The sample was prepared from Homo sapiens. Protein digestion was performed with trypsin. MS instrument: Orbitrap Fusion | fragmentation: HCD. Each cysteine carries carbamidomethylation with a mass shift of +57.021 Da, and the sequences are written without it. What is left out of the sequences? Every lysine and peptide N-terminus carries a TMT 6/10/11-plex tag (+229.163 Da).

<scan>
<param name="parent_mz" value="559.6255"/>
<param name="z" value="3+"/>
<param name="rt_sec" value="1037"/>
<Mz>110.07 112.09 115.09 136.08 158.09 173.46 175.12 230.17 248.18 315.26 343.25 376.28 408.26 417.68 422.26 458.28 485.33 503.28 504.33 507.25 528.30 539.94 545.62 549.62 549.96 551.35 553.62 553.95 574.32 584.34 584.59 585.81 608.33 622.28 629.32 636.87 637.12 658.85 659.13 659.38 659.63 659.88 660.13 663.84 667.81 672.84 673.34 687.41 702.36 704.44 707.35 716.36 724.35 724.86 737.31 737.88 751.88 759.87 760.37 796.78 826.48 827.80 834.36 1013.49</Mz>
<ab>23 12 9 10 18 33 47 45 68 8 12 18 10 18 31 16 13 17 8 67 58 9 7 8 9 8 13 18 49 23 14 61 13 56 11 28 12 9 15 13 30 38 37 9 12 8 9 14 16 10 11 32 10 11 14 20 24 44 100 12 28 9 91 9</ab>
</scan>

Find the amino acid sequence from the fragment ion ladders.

Precursor record: m/z 559.6255 | charge 3+ | neutral mass 1675.855 Da.

The y ions, taken from the C-terminus, build up from water plus a proton (19.018):
y1 175.12: +156.10 = R
y 507.25: +332.13 = an unresolved gap
y 622.28: +115.03 = D
y 737.31: +115.03 = D
y 834.36: +97.05 = P
Gap between the last y ion and the whole peptide (MH+): 842.50 = an unresolved gap

b fragments, read from the N-terminus, starting with one proton (1.007):
b1 343.25: +342.24 = L/I with the terminal +229.16
b2 503.28: +160.03 = C(+57.02)
b3 574.32: +71.04 = A
b4 687.41: +113.09 = L/I

The complement of y 834.36 lies 156.10 from b 687.41: R

Result: LCALRPDD<332.13>R, incomplete where a mass is shown. L stands for leucine or isoleucine, which have the same mass.

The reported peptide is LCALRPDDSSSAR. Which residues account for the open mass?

SSSA accounts for the 332.13 gap (calc. 332.133).
Whole peptide: calculated 1675.851 Da, measured 1675.855.

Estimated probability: 99%
Fragment matches:
834.36,y8
507.25,y5
585.81,b8^2+
528.30,b7^2+
622.28,y6
574.32,b3
175.12,y1
230.17,cleaved tag
716.36,b11^2+
422.26,b5^2+
826.48,b5-NH3
751.88,b12^2+
417.68,y8^2+
553.95,parent-H2O^3+ 13C
158.09,y1-NH3
503.28,b2
687.41,b4
737.31,y7
553.62,parent-H2O^3+
343.25,b1
112.09,imm(R-NH3)
667.81,y12^2+
707.35,b11-H2O^2+
629.32,b9^2+
663.84,b10-H2O^2+
673.34,b10^2+ 13C
672.84,b10^2+
315.26,a1